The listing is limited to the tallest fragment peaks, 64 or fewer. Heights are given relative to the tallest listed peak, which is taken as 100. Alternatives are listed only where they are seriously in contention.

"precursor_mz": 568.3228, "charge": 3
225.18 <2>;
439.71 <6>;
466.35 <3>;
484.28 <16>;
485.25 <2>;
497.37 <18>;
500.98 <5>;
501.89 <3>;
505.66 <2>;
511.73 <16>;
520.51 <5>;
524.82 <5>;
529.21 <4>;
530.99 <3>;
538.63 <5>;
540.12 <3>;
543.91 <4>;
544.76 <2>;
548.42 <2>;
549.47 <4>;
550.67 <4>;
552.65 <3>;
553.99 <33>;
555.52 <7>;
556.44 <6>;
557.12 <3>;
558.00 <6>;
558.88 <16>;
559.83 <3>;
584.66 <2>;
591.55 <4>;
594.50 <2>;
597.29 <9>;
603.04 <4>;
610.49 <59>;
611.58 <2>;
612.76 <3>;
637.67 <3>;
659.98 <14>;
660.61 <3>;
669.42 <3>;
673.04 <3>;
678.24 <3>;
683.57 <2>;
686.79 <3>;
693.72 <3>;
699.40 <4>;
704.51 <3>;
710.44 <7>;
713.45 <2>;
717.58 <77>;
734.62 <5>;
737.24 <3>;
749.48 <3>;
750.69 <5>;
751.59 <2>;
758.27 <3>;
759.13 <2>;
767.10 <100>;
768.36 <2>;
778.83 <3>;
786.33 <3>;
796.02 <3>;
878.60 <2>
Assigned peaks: 484.28 = b5, 485.25 = b5 iso1, 497.37 = y9++, 511.73 = y14+++, 553.99 = y10++, 597.29 = b6, 610.49 = y11++, 659.98 = y12++, 710.44 = b7, 717.58 = y13++, 749.48 = y7, 767.10 = y14++, 878.60 = y8
Candidate: GLVDVIIDEPLGGIHR - 99%
Formula: C76H127N21O23; Calculated mass: 1701.9414 Da; Error: +3.1 ppm; Share of listed intensity explained: 66%; Cleavages seen: 8 of 15; Measured neutral mass: 1701.947 Da; Residues whose order the peaks leave open: G1-L2, P10-R16

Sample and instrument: Organisms in this study: Bathymodiolus thermophilus and Bathymodiolus azoricus. The sample: material: gill tissue. The peptides come from proteins digested with trypsin. Fragments were measured at unit resolution, so match them within 0.5 m/z.